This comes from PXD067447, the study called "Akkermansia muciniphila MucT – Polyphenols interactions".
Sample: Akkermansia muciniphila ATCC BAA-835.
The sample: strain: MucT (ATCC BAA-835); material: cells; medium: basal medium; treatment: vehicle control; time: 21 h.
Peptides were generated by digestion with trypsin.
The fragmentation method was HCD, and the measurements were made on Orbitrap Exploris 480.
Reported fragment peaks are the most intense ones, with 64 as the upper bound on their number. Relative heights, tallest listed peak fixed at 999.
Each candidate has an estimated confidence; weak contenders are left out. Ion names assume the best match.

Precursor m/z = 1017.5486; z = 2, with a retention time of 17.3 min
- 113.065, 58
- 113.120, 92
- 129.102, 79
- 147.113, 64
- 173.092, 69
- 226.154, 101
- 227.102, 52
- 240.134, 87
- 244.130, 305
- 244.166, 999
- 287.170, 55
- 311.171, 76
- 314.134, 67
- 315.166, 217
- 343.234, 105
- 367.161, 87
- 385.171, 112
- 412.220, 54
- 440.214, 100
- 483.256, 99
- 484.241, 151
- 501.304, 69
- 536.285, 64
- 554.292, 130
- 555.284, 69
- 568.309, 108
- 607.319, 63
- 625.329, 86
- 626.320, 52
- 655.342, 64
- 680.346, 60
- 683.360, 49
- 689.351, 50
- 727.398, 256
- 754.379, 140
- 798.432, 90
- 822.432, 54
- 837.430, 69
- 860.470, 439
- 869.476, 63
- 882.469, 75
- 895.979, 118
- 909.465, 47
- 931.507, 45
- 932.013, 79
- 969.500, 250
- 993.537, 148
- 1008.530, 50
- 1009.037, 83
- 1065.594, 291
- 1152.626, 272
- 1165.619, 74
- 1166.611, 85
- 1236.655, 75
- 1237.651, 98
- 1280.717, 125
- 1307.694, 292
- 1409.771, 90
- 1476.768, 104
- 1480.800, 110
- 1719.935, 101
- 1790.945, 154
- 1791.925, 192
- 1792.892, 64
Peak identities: 147.113 is y1; 244.166 is y2; 343.234 is y3; 501.304 is y5; 727.398 is y7; 798.432 is y8; 869.476 is y9; 1065.594 is y11; 1152.626 is y12; 1280.717 is y13; 1409.771 is y14; 1480.800 is y15; 1719.935 is y18; 860.470 is y18²⁺; 931.507 is y20²⁺; 173.092 is b2; 244.130 is b3; 315.166 is b4; 412.220 is b5; 483.256 is b6; 554.292 is b7; 625.329 is b8; 754.379 is b9; 882.469 is b10; 969.500 is b11; 1165.619 is b13; 1236.655 is b14; 1307.694 is b15; 1790.945 is b20; 895.979 is b20²⁺; 129.102 is y1-H2O; 226.154 is y2-H2O; 568.309 is y12-NH3²⁺; 536.285 is b7-H2O; 607.319 is b8-H2O; 837.430 is b19-H2O²⁺; 287.170 is a4; 1008.530 is precursor-H2O²⁺; 1009.037 is precursor-NH3²⁺; 227.102 is internal PE; 240.134 is internal AAP; 311.171 is internal AAAP; 314.134 is internal PES; 385.171 is internal APES; 440.214 is internal PAAAE; 484.241 is internal PESAV; 932.013 is y20²⁺+i; 1237.651 is b14+i
Peptide candidates:
1. TAAAPAAAEKSPVAAPESAVPK (0.99)
Modifications: none
Monoisotopic mass: 2033.0793 Da
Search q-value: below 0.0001
Measured neutral mass: 2033.083 Da
Residues the ladder does not order: T1-A2, P12-V13, P16-E17, S18-A19